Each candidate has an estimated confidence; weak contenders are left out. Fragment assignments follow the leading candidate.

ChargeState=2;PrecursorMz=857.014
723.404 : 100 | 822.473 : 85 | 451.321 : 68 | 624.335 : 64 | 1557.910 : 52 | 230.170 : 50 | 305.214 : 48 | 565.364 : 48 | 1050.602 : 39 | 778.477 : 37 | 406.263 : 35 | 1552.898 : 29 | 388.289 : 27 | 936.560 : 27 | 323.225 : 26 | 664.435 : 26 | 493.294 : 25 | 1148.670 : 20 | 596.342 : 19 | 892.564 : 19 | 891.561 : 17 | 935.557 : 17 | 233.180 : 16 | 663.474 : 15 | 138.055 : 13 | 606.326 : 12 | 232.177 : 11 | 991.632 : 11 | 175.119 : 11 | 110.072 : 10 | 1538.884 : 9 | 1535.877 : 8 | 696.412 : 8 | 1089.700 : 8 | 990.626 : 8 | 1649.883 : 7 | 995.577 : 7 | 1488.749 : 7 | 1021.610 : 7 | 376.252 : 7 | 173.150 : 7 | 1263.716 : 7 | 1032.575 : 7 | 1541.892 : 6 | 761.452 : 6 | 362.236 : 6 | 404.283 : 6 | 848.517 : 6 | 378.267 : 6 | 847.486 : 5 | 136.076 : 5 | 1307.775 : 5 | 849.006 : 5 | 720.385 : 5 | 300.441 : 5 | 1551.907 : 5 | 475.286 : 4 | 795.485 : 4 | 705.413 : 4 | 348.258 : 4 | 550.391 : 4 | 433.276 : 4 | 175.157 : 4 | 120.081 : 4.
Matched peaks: 451.321: y_1; 565.364: y_2; 664.435: y_3; 778.477: y_4; 891.561: y_5; 990.626: y_6; 1089.700: y_7; 1307.775: y_9; 406.263: b_1; 493.294: b_2; 624.335: b_3; 723.404: b_4; 822.473: b_5; 935.557: b_6; 1148.670: b_8; 761.452: y_4-NH3; 475.286: b_2-H2O; 606.326: b_3-H2O; 1032.575: b_7-NH3; 378.267: a_1; 596.342: a_3; 305.214: tag ion; 892.564: y_5 isotope
Proposed peptide: [TMTpro]-TSMVVLNVNK[TMTpro] - confident
Mods: a TMTpro tag on the N-terminus and a TMTpro tag on K10
Theoretical neutral mass: 1712.0152 Da
Explained intensity: 58%
Backbone bonds with an ion: 9 of 9
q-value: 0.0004
Source protein: Supervillin (SVIL, O95425)
Location: 1910-1919
Stretches of unproven order: none

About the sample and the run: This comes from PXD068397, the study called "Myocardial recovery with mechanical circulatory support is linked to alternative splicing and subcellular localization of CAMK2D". The specimen is from Homo sapiens. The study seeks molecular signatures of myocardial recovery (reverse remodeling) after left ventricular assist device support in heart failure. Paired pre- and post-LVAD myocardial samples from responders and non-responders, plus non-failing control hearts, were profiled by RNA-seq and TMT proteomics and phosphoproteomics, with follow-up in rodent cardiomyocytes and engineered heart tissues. Digestion was done with trypsin. The instrument in this experiment was Q Exactive HF-X. Fragments with a clear isotope pattern were recalculated as singly charged ions.